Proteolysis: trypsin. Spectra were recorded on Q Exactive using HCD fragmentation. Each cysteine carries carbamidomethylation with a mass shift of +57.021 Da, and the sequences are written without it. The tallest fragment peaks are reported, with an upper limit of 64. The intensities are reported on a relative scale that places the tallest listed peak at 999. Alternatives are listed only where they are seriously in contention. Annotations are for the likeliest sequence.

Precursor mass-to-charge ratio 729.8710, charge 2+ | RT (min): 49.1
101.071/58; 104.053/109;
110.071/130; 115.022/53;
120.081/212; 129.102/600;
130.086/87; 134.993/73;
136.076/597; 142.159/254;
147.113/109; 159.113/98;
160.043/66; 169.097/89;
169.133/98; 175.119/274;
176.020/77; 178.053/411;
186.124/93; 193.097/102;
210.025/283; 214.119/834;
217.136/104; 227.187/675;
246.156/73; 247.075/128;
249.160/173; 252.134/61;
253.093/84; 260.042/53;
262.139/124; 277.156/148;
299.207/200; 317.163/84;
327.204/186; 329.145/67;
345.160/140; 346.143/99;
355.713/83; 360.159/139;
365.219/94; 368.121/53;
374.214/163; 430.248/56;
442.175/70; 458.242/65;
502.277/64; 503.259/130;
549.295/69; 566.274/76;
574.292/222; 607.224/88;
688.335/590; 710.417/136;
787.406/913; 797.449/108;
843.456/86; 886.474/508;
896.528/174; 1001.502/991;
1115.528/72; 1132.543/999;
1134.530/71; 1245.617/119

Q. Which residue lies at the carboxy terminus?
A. Residue: arginine (R).

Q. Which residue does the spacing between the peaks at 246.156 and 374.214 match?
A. Peak-to-peak difference 128.058; matches glutamine (Q), residue mass 128.059.

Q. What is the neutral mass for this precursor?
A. Mass (neutral) 1457.727 Da, computed as (m/z − 1.00728) × 2.

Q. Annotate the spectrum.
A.
y1	175.12
y2	246.16
y3	374.21
y4	503.26
y5	574.29
y6	688.34
y7	787.41
y8	886.47
y9	1001.50
y10	1132.54
y11	1245.62
b3	214.12
b4	327.20
b5	458.24
y10-NH3	1115.53
a3	186.12
a4	299.21
a5	430.25
internal-MD	247.08
internal-AEQ	329.15
internal-MDV	346.14
internal-IMD	360.16
Q immonium	101.07
M immonium	104.05

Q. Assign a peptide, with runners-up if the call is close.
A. GGVIMDVVNAEQAR
Confidence in the match: firm
Also possible: none in contention

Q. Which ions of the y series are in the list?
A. y1, y2, y3, y4, y5, y6, y7, y8, y9, y10 and y11.

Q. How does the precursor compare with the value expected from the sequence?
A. The error is -1.5 ppm, given a calculated m/z of 729.8721.

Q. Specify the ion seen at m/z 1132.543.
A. Peak m/z 1132.543 -> y10: the last 10 residues (MDVVNAEQAR), charge 1+.